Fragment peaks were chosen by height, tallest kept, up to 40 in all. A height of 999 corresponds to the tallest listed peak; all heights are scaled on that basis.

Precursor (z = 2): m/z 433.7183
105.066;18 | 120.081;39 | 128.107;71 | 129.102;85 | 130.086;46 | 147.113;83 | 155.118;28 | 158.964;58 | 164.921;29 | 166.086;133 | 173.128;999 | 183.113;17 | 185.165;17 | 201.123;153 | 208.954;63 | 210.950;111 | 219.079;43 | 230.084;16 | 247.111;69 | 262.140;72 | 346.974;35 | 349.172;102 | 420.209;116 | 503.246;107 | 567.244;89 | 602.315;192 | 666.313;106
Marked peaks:
129.102 y1-H2O
130.086 y1-NH3
147.113 y1
173.128 a2
183.113 b2-H2O
201.123 b2
219.079 internal M(+15.99)A
247.111 internal VM(+15.99)
262.140 y2
349.172 y3
420.209 y4
503.246 y5-CH4SO
567.244 y5
602.315 y6-CH4SO
666.313 y6
Leading candidate: SIVM(+15.99)ASDK
Estimated probability: 99%
Modifications: oxidation on M4
Formula: C35H63N9O14S
Precursor error: +0.6 ppm
Matched intensity: 79%
Bond coverage: 6 of 7
Neutral mass: 865.422 Da
Specificity: one end was not made by the enzyme

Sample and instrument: The sample material stems from Rattus norvegicus. Sample conditions: method: nanoLC-MS/MS, data-dependent acquisition, label-free. Enzyme: trypsin.